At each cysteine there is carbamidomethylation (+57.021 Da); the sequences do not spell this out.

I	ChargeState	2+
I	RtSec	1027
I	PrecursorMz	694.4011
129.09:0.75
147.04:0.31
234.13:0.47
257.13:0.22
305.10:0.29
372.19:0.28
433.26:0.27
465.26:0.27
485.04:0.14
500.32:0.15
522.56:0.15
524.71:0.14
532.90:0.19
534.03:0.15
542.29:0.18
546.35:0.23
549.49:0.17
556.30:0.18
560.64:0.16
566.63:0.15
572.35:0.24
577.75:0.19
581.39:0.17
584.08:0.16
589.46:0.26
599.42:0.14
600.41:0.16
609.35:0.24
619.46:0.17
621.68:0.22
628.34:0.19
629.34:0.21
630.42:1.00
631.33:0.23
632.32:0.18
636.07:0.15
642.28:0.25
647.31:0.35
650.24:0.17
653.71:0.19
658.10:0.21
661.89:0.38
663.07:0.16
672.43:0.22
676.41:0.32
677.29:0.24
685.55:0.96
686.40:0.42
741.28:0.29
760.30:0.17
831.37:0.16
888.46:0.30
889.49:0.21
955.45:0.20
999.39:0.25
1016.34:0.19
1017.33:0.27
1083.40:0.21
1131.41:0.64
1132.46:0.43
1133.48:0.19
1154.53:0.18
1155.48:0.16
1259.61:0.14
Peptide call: KKDQGAITLQASK
Estimated confidence: almost certain
Modified residues: none
Chemical formula: C59H106N18O20
Precursor mass error: +3.3 ppm
Matched intensity: 53%
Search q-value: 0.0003
Protein match: Profilin (A0A913XEW5)
Location: 95-107
Organism: Exaiptasia diaphana
Neutral mass: 1386.788 Da
Order not fixed by the main ion series: none
Ions assigned: 147.04 (y1) | 234.13 (y2) | 305.10 (y3) | 433.26 (y4) | 546.35 (y5) | 647.31 (y6) | 760.30 (y7) | 831.37 (y8) | 888.46 (y9) | 1131.41 (y11) | 1259.61 (y12) | 630.42 (y12^2+) | 257.13 (b2) | 372.19 (b3) | 500.32 (b4) | 628.34 (b6) | 741.28 (b7) | 955.45 (b9) | 542.29 (b10^2+) | 1154.53 (b11) | 129.09 (y1-H2O) | 629.34 (y6-H2O) | 685.55 (parent-H2O^2+) | 889.49 (y9 M+1) | 1132.46 (y11 M+1) | 1155.48 (b11 M+1)

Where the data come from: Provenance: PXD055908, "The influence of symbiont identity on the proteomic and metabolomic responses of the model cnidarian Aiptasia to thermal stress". The sample was sourced from Exaiptasia diaphana. The sample: material: host tissue fraction (symbionts removed). Protein cleavage by trypsin. Which instrument and fragmentation? Orbitrap Fusion Lumos and HCD. The fragment scans are low resolution (about ±0.5 m/z).